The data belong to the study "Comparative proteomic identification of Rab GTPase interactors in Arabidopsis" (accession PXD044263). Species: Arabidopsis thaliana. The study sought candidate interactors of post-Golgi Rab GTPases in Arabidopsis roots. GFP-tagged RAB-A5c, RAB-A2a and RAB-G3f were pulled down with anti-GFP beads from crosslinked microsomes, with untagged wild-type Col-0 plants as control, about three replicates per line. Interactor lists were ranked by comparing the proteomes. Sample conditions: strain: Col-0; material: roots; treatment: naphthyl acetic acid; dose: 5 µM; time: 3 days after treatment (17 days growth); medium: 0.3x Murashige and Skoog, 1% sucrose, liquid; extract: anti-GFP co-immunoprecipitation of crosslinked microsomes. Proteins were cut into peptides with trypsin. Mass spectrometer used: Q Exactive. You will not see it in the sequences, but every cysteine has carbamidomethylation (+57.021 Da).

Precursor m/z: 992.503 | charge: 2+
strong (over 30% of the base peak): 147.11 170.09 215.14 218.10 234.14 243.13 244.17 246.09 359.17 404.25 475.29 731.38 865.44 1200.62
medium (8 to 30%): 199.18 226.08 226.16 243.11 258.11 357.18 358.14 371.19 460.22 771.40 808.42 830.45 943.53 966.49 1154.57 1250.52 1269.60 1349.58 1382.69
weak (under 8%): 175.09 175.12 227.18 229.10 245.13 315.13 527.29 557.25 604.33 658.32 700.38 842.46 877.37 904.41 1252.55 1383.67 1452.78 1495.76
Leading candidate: LENQDAIDAAIVGMLADPK
Confidence: 0.45
Other candidates: IENQDAIDAAIVGMLADPK (prob. 0.45)
These differ only by I and L, which have the same mass.
Measured neutral mass: 1982.991 Da
What each peak is, taking the likeliest candidate: 244.17 -> y2; 147.11 -> y1; 215.14 -> a2; 243.13 -> b2; 1200.62 -> y12; 731.38 -> y7; 371.19 -> int. AIDA; 1154.57 -> b11; 258.11 -> int. DAA; 830.45 -> y8; 358.14 -> int. NQD; 226.16 -> y2-H2O; 357.18 -> b3; 943.53 -> y9